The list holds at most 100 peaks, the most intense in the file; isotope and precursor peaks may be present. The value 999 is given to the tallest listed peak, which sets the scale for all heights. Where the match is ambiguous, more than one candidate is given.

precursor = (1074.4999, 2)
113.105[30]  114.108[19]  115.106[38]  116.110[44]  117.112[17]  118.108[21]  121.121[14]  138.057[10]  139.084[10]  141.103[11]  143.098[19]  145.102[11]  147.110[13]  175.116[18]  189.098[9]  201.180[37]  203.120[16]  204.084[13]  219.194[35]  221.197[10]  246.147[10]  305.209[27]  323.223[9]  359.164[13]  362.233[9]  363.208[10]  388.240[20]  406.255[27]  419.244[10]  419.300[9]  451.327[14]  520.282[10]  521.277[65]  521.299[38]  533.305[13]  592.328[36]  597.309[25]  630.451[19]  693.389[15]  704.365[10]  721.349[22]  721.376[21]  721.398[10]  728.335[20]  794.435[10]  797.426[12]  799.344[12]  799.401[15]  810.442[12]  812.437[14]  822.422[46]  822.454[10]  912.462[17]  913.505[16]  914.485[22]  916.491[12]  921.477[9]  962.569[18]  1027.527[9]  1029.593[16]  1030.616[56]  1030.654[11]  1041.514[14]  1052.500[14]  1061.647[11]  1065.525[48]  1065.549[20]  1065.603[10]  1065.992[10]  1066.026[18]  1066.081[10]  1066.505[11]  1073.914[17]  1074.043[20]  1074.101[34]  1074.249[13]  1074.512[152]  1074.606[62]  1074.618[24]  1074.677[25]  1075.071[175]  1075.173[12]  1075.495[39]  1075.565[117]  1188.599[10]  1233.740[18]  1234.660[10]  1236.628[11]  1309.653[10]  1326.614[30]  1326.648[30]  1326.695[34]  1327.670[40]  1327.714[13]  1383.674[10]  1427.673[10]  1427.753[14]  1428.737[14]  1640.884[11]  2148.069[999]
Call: (itraq8)-TDAETPSTELAMSFTSR - 99%
PTMs: an iTRAQ 8-plex tag on the N-terminus
Formula: C83[13C]7H146N23[15N]O34S
Error: -23.6 ppm
Matched intensity: 48%
Cleavages seen: 11 of 16
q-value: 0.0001
Annotation: 113.11 -> tag reporter; 114.11 -> tag reporter; 115.11 -> tag reporter; 116.11 -> tag reporter; 117.11 -> tag reporter; 118.11 -> tag reporter; 121.12 -> tag reporter; 175.12 -> y1; 363.21 -> y3; 406.26 -> b1; 521.28 -> b2; 592.33 -> b3; 597.31 -> y5; 721.38 -> b4; 728.34 -> y6; 822.42 -> b5; 912.46 -> y8; 1041.51 -> y9; 1065.53 -> prec-H2O(2+); 1326.65 -> y12; 1427.67 -> y13; 2148.07 -> prec

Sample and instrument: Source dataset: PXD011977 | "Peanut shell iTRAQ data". The origin of the sample is Arachis hypogaea. Experimental condition: run type: fraction series; material: shell; extract: high-pH reversed-phase peptide fraction; itraq channels: mixed treatment conditions. Cleavage enzyme: trypsin. The spectra were recorded on TripleTOF 5600.